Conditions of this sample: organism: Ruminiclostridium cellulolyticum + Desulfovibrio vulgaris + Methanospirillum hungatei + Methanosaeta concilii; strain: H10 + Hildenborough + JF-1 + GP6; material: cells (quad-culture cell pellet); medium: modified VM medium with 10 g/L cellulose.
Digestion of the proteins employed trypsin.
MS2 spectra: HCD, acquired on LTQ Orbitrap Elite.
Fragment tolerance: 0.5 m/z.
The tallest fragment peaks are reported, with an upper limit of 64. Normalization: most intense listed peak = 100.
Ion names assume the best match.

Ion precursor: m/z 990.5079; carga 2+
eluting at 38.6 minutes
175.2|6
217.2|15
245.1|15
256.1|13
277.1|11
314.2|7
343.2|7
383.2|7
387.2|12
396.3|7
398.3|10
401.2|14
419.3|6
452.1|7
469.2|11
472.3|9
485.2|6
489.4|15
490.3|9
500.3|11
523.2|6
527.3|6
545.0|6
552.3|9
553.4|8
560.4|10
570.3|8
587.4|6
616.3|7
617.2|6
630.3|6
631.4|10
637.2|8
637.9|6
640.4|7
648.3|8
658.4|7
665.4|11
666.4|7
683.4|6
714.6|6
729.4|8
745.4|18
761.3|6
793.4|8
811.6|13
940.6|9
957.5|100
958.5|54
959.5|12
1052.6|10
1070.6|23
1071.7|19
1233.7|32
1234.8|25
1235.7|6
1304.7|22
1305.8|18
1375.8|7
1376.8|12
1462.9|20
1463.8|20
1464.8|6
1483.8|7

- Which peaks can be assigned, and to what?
  489.4 -> y4; 560.4 -> y5 +A; 631.4 -> y6 +A; 745.4 -> y7 +N; 957.5 -> y9 +PD; 1070.6 -> y10 +I; 1233.7 -> y11 +Y; 1304.7 -> y12 +A; 1375.8 -> y13 +A; 1462.9 -> y14 +S; 245.1 -> b2 +MI; 419.3 -> b4 +SS; 1235.7 -> b12; 472.3 -> y4-NH3; 940.6 -> y9-NH3; 1052.6 -> y10-H2O; 314.2 -> b3-H2O; 401.2 -> b4-H2O; 500.3 -> b5-H2O; 587.4 -> b6-H2O; 658.4 -> b7-H2O; 729.4 -> b8-H2O; 217.2 -> a2; 648.3 -> a7; 1463.8 -> a15; 958.5 -> y9 isotope; 1071.7 -> y10 isotope; 1234.8 -> y11 isotope; 1305.8 -> y12 isotope

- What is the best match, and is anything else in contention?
  MISSVSAAYIPDNAATLQK
Confidence: 99%

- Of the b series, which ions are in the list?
  b2, b4 and b12.